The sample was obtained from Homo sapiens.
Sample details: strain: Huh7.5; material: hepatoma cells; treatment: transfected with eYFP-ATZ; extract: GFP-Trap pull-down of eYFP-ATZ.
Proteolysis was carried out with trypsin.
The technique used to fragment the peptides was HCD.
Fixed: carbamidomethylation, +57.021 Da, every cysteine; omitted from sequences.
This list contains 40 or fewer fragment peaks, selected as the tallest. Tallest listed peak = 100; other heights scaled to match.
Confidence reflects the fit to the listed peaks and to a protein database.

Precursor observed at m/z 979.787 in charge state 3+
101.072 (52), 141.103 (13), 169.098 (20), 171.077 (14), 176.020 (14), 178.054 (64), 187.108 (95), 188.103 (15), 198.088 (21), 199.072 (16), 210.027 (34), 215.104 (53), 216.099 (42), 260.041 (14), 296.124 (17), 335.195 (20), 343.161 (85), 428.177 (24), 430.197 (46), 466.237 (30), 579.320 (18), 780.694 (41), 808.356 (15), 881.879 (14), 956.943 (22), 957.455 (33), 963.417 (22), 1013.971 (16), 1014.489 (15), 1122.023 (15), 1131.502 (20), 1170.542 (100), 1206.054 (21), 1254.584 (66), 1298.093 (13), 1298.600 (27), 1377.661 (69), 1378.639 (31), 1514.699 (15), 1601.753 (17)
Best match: DVQSPAPSENPDVSHPEEESNIIMSTK
Conf.: 99%
Modifications: none
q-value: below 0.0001
Source protein: Thiamine transporter 2 (SLC19A3, Q9BZV2)
Residues: 469-495
Protein's organism: Homo sapiens
Order taken from the database: D1-V2, S8-E9, P11-V13, P16-I22, S25-K27
Peak identities:
101.072 52 immonium Q
141.103 13 internal PA-CO
169.098 20 internal PA
171.077 14 ?
176.020 14 ?
178.054 64 ?
187.108 95 a2
188.103 15 internal QS-CO
198.088 21 internal QS-H2O
199.072 16 ?
210.027 34 ?
215.104 53 b2
216.099 42 internal QS
260.041 14 ?
296.124 17 ?
335.195 20 y3
343.161 85 b3
428.177 24 internal PSEN
430.197 46 b4
466.237 30 y4
579.320 18 y5
780.694 41 ?
808.356 15 ?
881.879 14 ?
956.943 22 y17++
957.455 33 ?
963.417 22 ?
1013.971 16 y18++
1014.489 15 ?
1122.023 15 y20++
1131.502 20 ?
1170.542 100 y21++
1206.054 21 y22++
1254.584 66 y23++
1298.093 13 y24++
1298.600 27 y24++ M+1
1377.661 69 y12
1378.639 31 ?
1514.699 15 y13
1601.753 17 y14